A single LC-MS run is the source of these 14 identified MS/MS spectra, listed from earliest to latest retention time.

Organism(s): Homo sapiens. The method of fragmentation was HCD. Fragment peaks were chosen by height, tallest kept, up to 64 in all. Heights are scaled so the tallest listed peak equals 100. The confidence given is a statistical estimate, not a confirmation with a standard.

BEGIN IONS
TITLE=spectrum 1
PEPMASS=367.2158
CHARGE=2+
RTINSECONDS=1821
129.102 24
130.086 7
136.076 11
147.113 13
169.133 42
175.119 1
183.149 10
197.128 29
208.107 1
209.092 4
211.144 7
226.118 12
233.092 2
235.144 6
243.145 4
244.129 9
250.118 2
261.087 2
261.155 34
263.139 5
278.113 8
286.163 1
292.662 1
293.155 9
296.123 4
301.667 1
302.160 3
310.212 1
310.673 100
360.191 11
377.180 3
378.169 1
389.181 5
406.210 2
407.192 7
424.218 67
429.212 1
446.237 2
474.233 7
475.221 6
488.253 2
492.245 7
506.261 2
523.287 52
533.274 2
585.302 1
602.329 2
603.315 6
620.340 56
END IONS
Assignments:
147.113	y1
261.155	y2
424.218	y3
523.287	y4
620.340	y5
310.673	y5++
211.144	b2
310.212	b3
129.102	y1-H2O
130.086	y1-NH3
243.145	y2-H2O
244.129	y2-NH3
406.210	y3-H2O
407.192	y3-NH3
506.261	y4-NH3
603.315	y5-NH3
302.160	y5-NH3++
183.149	a2
169.133	int. PV-CO
197.128	int. PV
235.144	int. VY-CO
250.118	int. YN-CO
263.139	int. VY
278.113	int. YN
360.191	int. PVY
377.180	int. VYN
474.233	int. PVYN
136.076	Imm-Y
Best hit: LPVYNK, 99%

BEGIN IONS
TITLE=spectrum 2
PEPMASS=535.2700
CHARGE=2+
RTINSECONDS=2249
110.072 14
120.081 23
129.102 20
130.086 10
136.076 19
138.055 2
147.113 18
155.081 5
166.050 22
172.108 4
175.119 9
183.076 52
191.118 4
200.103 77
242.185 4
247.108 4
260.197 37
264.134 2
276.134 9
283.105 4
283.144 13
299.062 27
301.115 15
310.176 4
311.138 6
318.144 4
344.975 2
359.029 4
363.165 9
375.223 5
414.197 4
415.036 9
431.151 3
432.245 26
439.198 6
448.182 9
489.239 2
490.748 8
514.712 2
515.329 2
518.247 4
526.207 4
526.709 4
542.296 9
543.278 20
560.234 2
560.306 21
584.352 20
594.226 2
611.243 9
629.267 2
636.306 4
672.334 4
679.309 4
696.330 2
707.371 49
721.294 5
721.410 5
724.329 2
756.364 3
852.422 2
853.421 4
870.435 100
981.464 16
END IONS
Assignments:
147.113	y1
260.197	y2
375.223	y3
432.245	y4
560.306	y5
707.371	y6
870.435	y7
129.102	y1-H2O
130.086	y1-NH3
242.185	y2-H2O
542.296	y5-H2O
543.278	y5-NH3
852.422	y7-H2O
276.134	int. FQ
283.144	int. YF-CO
301.115	int. QGD
311.138	int. YF
414.197	int. QGDL
439.198	int. YFQ
448.182	int. FQGD
120.081	Imm-F
136.076	Imm-Y
Best hit: (+43.01)-RYFQGDLK, 90%
From protein: [Pyruvate dehydrogenase (acetyl-transferring)] kinase isozyme 3, mitochondrial (PDK3, Q15120)
Taxon: Homo sapiens

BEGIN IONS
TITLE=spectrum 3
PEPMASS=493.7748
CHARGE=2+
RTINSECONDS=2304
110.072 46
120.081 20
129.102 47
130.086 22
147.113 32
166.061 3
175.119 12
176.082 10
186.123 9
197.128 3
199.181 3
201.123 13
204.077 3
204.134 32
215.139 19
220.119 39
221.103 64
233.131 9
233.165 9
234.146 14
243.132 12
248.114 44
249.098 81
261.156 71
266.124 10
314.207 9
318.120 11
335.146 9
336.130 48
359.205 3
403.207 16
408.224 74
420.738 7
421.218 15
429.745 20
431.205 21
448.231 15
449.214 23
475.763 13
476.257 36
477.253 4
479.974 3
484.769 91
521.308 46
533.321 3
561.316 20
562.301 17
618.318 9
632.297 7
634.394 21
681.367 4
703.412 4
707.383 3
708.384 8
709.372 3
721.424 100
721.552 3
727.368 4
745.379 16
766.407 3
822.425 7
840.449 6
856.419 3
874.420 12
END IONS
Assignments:
147.113	y1
204.134	y2
261.156	y3
408.224	y4
521.308	y5
634.394	y6
721.424	y7
429.745	y8++
266.124	b2
129.102	y1-H2O
130.086	y1-NH3
186.123	y2-H2O
703.412	y7-H2O
420.738	y8-H2O++
248.114	b2-H2O
249.098	b2-NH3
335.146	b3-H2O
336.130	b3-NH3
448.231	b4-H2O
449.214	b4-NH3
561.316	b5-H2O
562.301	b5-NH3
708.384	b6-H2O
709.372	b6-NH3
822.425	b8-H2O
484.769	parent-H2O++
201.123	int. SL
314.207	int. SLL
110.072	Imm-H
120.081	Imm-F
Best hit: QHSLLFGGK, 99%
From protein: [Pyruvate dehydrogenase (acetyl-transferring)] kinase isozyme 1, mitochondrial (PDK1, Q15118)
Taxon: Homo sapiens

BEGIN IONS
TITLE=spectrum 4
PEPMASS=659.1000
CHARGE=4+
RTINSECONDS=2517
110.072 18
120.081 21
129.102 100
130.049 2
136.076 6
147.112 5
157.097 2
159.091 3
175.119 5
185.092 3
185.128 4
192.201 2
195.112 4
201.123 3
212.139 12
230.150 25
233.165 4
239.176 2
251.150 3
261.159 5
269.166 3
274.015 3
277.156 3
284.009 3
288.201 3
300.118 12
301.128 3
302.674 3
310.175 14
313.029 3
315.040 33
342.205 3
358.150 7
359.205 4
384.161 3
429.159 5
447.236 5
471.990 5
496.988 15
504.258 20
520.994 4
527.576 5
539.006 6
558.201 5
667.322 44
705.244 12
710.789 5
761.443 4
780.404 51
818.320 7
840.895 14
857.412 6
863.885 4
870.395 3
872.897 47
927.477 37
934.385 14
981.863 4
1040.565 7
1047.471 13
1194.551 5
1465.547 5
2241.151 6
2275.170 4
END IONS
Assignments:
147.112	y1
310.175	y2
447.236	y3
504.258	y4
667.322	y5
780.404	y6
927.477	y7
1040.565	y8
129.102	y1-H2O
300.118	int. PSD
358.150	int. YGH
429.159	int. PSDE
110.072	Imm-H
120.081	Imm-F
136.076	Imm-Y
Best hit: (+42.01)-VRHLKTKPSDEEMLFIYGHYK, 90%
From protein: Acyl-CoA-binding protein (DBI, P07108)
Taxon: Homo sapiens

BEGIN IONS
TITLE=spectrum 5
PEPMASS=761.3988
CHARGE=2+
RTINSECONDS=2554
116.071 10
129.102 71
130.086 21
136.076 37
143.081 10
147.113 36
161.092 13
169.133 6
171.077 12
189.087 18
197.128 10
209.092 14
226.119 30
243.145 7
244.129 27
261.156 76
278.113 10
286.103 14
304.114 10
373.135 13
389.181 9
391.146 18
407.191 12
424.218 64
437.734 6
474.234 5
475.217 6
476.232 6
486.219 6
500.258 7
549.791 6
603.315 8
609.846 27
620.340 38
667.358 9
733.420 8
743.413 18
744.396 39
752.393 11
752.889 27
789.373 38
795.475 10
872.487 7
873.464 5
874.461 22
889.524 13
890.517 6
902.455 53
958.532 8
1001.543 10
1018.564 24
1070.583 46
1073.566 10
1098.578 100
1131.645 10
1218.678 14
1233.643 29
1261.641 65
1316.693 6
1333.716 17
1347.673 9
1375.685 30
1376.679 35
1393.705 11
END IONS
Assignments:
147.113	y1
261.156	y2
424.218	y3
620.340	y5
733.420	y6
889.524	y7
1018.564	y8
1131.645	y9
1218.678	y10
609.846	y10++
1333.716	y11
667.358	y11++
189.087	b2
304.114	b3
391.146	b4
789.373	b7
902.455	b8
500.258	b9++
1098.578	b10
549.791	b10++
1261.641	b11
1375.685	b12
129.102	y1-H2O
130.086	y1-NH3
243.145	y2-H2O
244.129	y2-NH3
407.191	y3-NH3
603.315	y5-NH3
1001.543	y8-NH3
1316.693	y11-NH3
171.077	b2-H2O
286.103	b3-H2O
373.135	b4-H2O
486.219	b5-H2O
161.092	a2
874.461	a8
1070.583	a10
1233.643	a11
752.393	parent-H2O++
752.889	parent-NH3++
169.133	int. PV-CO
197.128	int. PV
278.113	int. YN
474.234	int. PVYN
136.076	Imm-Y
1376.679	b12 13C
Best hit: STDSIERLPVYNK, 99%
From protein: [Pyruvate dehydrogenase (acetyl-transferring)] kinase isozyme 1, mitochondrial (PDK1, Q15118)
Taxon: Homo sapiens

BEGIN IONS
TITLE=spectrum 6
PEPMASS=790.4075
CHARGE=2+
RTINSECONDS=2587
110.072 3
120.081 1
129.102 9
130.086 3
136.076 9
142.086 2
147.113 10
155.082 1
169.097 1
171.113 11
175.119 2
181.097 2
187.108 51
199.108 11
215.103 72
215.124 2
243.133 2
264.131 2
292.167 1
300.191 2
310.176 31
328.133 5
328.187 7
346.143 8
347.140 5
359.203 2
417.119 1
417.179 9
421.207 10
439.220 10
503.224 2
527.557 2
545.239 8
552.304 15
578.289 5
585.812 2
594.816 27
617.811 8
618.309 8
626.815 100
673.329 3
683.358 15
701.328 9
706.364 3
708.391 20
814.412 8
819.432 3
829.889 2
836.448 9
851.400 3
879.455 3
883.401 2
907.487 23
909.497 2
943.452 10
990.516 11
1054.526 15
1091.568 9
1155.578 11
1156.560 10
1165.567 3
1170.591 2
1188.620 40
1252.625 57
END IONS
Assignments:
147.113	y1
310.176	y2
439.220	y3
552.304	y4
708.391	y6
836.448	y7
907.487	y8
1054.526	y9
1155.578	y10
578.289	y10++
1252.625	y11
626.815	y11++
683.358	y12++
215.103	b2
328.187	b3
673.329	b6
129.102	y1-H2O
130.086	y1-NH3
292.167	y2-H2O
421.207	y3-H2O
819.432	y7-NH3
1091.568	y10-CH4SO
1188.620	y11-CH4SO
594.816	y11-CH4SO++
617.811	y11-H2O++
618.309	y11-NH3++
187.108	a2
300.191	a3
171.113	int. PT-CO
181.097	int. PT-H2O
199.108	int. PT
243.133	int. IE
328.133	int. PTM(+15.99)-H2O
346.143	int. PTM(+15.99)
347.140	int. M(+15.99)AQ
417.179	int. PTM(+15.99)A
545.239	int. PTM(+15.99)AQ
136.076	Imm-Y
Best hit: DVIPTM(+15.99)AQGVIEYK, 99%
From protein: [Pyruvate dehydrogenase (acetyl-transferring)] kinase isozyme 1, mitochondrial (PDK1, Q15118)
Taxon: Homo sapiens

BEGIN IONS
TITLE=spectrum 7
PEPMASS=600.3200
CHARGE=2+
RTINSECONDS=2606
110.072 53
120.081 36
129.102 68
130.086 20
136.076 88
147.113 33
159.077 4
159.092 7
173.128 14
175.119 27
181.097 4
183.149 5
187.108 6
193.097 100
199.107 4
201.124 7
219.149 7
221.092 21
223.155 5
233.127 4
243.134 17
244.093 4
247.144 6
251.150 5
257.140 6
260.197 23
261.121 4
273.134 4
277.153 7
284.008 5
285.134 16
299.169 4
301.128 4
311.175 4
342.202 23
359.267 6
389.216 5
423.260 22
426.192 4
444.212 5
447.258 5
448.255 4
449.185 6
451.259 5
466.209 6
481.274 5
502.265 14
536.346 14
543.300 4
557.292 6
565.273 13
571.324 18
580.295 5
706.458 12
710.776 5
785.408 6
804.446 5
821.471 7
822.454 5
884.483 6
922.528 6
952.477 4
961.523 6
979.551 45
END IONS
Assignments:
147.113	y1
260.197	y2
423.260	y3
536.346	y4
706.458	y6
821.471	y7
922.528	y8
979.551	y9
221.092	b2
129.102	y1-H2O
130.086	y1-NH3
804.446	y7-NH3
481.274	y9-H2O++
193.097	a2
159.077	int. GT
277.153	int. IY
447.258	int. AVIY
136.076	Imm-Y
Best hit: GYGTDAVIYIK, 99%
From protein: [Pyruvate dehydrogenase (acetyl-transferring)] kinase isozyme 1, mitochondrial (PDK1, Q15118)
Taxon: Homo sapiens

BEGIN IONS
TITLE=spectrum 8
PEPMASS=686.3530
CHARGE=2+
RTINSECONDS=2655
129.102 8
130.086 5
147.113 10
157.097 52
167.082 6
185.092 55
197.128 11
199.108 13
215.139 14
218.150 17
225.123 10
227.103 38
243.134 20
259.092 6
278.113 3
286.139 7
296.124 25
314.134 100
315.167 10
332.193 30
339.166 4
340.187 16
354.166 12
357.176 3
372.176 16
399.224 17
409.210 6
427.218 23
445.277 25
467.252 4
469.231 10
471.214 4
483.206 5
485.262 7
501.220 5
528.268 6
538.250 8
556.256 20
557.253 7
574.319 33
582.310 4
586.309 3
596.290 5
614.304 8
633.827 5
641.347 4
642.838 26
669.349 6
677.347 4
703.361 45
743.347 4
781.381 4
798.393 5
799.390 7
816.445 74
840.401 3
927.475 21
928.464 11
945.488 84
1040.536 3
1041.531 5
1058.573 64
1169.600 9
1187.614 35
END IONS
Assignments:
147.113	y1
218.150	y2
332.193	y3
445.277	y4
574.319	y5
703.361	y6
816.445	y7
945.488	y8
1058.573	y9
1187.614	y10
642.838	y11++
185.092	b2
314.134	b3
427.218	b4
556.256	b5
669.349	b6
798.393	b7
129.102	y1-H2O
130.086	y1-NH3
315.167	y3-NH3
927.475	y8-H2O
928.464	y8-NH3
1169.600	y10-H2O
633.827	y11-H2O++
167.082	b2-H2O
296.124	b3-H2O
409.210	b4-H2O
538.250	b5-H2O
157.097	a2
286.139	a3
399.224	a4
528.268	a5
641.347	a6
677.347	parent-H2O++
199.108	int. PE-CO
215.139	int. EL-CO
225.123	int. EL-H2O
227.103	int. PE
243.134	int. EL
259.092	int. EE
339.166	int. ELN-H2O
340.187	int. PEL
354.166	int. ELE-H2O
357.176	int. ELN
372.176	int. ELE
469.231	int. PELE
485.262	int. ELEL
501.220	int. ELEE
582.310	int. PELEL
Best hit: SPELELEELNAK, 99%
From protein: [Pyruvate dehydrogenase (acetyl-transferring)] kinase isozyme 1, mitochondrial (PDK1, Q15118)
Taxon: Homo sapiens

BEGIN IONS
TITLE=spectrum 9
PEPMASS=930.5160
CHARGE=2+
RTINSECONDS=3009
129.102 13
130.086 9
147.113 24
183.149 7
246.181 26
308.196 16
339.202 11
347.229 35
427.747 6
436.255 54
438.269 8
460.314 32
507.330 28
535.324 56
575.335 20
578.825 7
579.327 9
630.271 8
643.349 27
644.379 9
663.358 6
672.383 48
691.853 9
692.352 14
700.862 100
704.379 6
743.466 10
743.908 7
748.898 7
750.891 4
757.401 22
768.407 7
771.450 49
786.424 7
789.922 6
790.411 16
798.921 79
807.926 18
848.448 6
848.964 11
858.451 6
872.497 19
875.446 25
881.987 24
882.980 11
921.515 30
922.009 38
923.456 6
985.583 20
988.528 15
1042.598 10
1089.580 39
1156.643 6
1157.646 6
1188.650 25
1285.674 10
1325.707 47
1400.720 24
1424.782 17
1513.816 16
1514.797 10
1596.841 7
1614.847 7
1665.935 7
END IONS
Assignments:
147.113	y1
246.181	y2
347.229	y3
460.314	y4
575.335	y5
704.379	y6
875.446	y8
988.528	y9
1089.580	y10
1188.650	y11
1325.707	y12
663.358	y12++
1424.782	y13
1665.935	y15
881.987	y16++
308.196	b3
436.255	b4
535.324	b5
672.383	b6
771.450	b7
872.497	b8
985.583	b9
1042.598	b10
1156.643	b11
578.825	b11++
1285.674	b12
643.349	b12++
1400.720	b13
700.862	b13++
1513.816	b14
757.401	b14++
1614.847	b15
807.926	b15++
129.102	y1-H2O
130.086	y1-NH3
768.407	y14-NH3++
427.747	b8-H2O++
691.853	b13-H2O++
692.352	b13-NH3++
748.898	b14-NH3++
1596.841	b15-H2O
798.921	b15-H2O++
848.448	b16-H2O++
507.330	a5
921.515	parent-H2O++
922.009	parent-NH3++
339.202	int. PIQ
438.269	int. PIQV
579.327	b11++ 13C
1157.646	b11 13C
Best hit: PPIQVHVTLGNEDLTVK, 99%
From protein: [Pyruvate dehydrogenase (acetyl-transferring)] kinase isozyme 1, mitochondrial (PDK1, Q15118)
Taxon: Homo sapiens

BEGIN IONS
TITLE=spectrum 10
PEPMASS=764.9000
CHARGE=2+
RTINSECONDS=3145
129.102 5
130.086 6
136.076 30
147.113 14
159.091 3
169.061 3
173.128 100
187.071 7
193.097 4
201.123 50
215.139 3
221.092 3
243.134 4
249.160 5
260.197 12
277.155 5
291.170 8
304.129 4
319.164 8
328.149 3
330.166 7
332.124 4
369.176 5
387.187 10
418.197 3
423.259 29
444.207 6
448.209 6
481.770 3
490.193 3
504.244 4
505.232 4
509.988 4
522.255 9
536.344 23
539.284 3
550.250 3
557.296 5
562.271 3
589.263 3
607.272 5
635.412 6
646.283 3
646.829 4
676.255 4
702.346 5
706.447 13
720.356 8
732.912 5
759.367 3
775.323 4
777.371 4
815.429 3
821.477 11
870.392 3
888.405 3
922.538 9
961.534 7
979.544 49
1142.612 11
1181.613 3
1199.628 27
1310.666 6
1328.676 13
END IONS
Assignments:
147.113	y1
260.197	y2
423.259	y3
536.344	y4
635.412	y5
706.447	y6
821.477	y7
979.544	y9
1142.612	y10
1199.628	y11
1328.676	y12
201.123	b2
330.166	b3
387.187	b4
550.250	b5
607.272	b6
129.102	y1-H2O
130.086	y1-NH3
961.534	y9-H2O
1181.613	y11-H2O
1310.666	y12-H2O
369.176	b4-H2O
589.263	b6-H2O
173.128	a2
522.255	a5
169.061	int. EG-H2O
187.071	int. EG
193.097	int. GY-CO
215.139	int. LE-CO
221.092	int. GY
243.134	int. LE
249.160	int. IY-CO
277.155	int. IY
136.076	Imm-Y
Best hit: SLEGYGTDAVIYIK, 99%
From protein: [Pyruvate dehydrogenase (acetyl-transferring)] kinase isozyme 1, mitochondrial (PDK1, Q15118)
Taxon: Homo sapiens

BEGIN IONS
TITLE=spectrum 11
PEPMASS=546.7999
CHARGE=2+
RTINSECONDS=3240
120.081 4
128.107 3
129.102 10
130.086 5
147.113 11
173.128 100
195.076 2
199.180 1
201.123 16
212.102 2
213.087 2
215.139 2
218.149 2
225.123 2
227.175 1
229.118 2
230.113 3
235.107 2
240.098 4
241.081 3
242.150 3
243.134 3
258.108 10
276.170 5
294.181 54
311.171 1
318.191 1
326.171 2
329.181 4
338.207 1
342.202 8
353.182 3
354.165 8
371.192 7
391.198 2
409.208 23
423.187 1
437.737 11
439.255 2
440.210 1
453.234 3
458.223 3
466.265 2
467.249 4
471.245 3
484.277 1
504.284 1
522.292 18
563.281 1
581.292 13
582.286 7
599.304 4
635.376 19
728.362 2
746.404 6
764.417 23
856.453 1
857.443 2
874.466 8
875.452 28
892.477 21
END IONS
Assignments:
147.113	y1
294.181	y2
409.208	y3
522.292	y4
635.376	y5
318.191	y5++
764.417	y6
892.477	y7
201.123	b2
329.181	b3
458.223	b4
129.102	y1-H2O
130.086	y1-NH3
276.170	y2-H2O
391.198	y3-H2O
504.284	y4-H2O
746.404	y6-H2O
874.466	y7-H2O
875.452	y7-NH3
437.737	y7-H2O++
311.171	b3-H2O
440.210	b4-H2O
173.128	a2
199.180	int. LL-CO
215.139	int. EL-CO
225.123	int. EL-H2O
227.175	int. LL
229.118	int. LD
230.113	int. QE-CO
240.098	int. QE-H2O
242.150	int. LQ
243.134	int. EL
258.108	int. QE
342.202	int. LLD
353.182	int. LQE-H2O
371.192	int. LQE
471.245	int. ELLD
484.277	int. LQEL
120.081	Imm-F
Best hit: SLQELLDFK, 99%
From protein: [Pyruvate dehydrogenase (acetyl-transferring)] kinase isozyme 1, mitochondrial (PDK1, Q15118)
Taxon: Homo sapiens

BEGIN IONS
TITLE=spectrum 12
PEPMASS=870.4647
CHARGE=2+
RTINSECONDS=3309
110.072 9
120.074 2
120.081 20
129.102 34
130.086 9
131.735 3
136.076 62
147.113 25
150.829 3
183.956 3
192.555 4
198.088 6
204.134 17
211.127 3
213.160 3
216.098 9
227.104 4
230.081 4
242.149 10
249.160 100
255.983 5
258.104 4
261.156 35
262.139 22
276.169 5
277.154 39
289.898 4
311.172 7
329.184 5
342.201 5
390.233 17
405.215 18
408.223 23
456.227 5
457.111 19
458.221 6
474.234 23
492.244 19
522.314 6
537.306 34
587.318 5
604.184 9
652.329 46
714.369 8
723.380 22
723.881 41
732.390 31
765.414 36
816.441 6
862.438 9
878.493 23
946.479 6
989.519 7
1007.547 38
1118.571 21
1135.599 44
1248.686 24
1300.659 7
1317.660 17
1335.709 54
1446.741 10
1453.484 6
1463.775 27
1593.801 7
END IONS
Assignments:
147.113	y1
262.139	y2
390.233	y3
537.306	y4
652.329	y5
765.414	y6
878.493	y7
1007.547	y8
1135.599	y9
1248.686	y10
1335.709	y11
1463.775	y12
732.390	y12++
277.154	b2
405.215	b3
492.244	b4
862.438	b7
1593.801	b13
129.102	y1-H2O
130.086	y1-NH3
989.519	y8-H2O
1118.571	y9-NH3
1446.741	y12-NH3
723.380	y12-H2O++
723.881	y12-NH3++
474.234	b4-H2O
587.318	b5-H2O
249.160	a2
198.088	int. QS-H2O
216.098	int. QS
242.149	int. IQ
276.169	int. FK
311.172	int. IQS-H2O
329.184	int. IQS
342.201	int. LLD
458.221	int. SLQE
120.081	Imm-F
136.076	Imm-Y
Best hit: YIQSLQELLDFKDK, 99%
From protein: [Pyruvate dehydrogenase (acetyl-transferring)] kinase isozyme 1, mitochondrial (PDK1, Q15118)
Taxon: Homo sapiens

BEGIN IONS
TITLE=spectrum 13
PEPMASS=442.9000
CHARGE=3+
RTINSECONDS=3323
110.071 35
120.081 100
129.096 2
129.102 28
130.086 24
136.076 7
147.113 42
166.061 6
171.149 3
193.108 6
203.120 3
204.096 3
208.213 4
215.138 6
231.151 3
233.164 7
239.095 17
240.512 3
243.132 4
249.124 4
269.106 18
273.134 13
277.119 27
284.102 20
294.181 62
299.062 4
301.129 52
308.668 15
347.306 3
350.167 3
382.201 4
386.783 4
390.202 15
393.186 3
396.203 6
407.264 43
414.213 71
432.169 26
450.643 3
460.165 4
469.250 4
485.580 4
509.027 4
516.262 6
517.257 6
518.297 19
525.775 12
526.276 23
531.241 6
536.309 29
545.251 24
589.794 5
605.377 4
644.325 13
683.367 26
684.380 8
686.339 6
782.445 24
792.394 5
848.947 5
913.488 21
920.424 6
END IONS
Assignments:
147.113	y1
294.181	y2
407.264	y3
536.309	y4
683.367	y5
782.445	y6
913.488	y7
525.775	y8++
414.213	b3
545.251	b4
273.134	b4++
644.325	b5
396.203	b6++
920.424	b7
517.257	b8++
129.102	y1-H2O
130.086	y1-NH3
518.297	y4-H2O
215.138	int. EL-CO
243.132	int. EL
249.124	int. FE-CO
269.106	int. HM
277.119	int. FE
301.129	int. YH
390.202	int. FEL
432.169	int. YHM
531.241	int. YHMV
110.071	Imm-H
120.081	Imm-F
136.076	Imm-Y
Best hit: LYHMVFELFK, 99%
From protein: [Pyruvate dehydrogenase (acetyl-transferring)] kinase isozyme 1, mitochondrial (PDK1, Q15118)
Taxon: Homo sapiens

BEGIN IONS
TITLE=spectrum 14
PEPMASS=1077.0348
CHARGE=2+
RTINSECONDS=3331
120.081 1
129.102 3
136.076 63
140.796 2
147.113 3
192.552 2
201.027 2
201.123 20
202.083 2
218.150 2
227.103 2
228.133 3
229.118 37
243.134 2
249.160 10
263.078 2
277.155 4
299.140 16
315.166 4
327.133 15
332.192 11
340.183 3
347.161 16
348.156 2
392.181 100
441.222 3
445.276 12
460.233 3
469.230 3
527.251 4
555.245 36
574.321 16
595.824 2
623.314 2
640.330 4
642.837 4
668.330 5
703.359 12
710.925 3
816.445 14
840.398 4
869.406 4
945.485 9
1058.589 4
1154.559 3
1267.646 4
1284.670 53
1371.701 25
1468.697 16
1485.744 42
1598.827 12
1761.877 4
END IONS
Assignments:
147.113	y1
218.150	y2
332.192	y3
445.276	y4
574.321	y5
703.359	y6
816.445	y7
945.485	y8
1284.670	y11
642.837	y11++
1371.701	y12
1485.744	y13
1598.827	y14
1761.877	y15
229.118	b2
392.181	b3
555.245	b4
668.330	b5
869.406	b7
129.102	y1-H2O
315.166	y3-NH3
1267.646	y11-NH3
201.123	a2
527.251	a4
640.330	a5
202.083	int. NS
227.103	int. PE
228.133	int. IN
243.134	int. EL
249.160	int. LY-CO
277.155	int. LY
299.140	int. YY-CO
327.133	int. YY
469.230	int. PELE
136.076	Imm-Y
Best hit: DLYYINSPELELEELNAK, 99%
From protein: [Pyruvate dehydrogenase (acetyl-transferring)] kinase isozyme 1, mitochondrial (PDK1, Q15118)
Taxon: Homo sapiens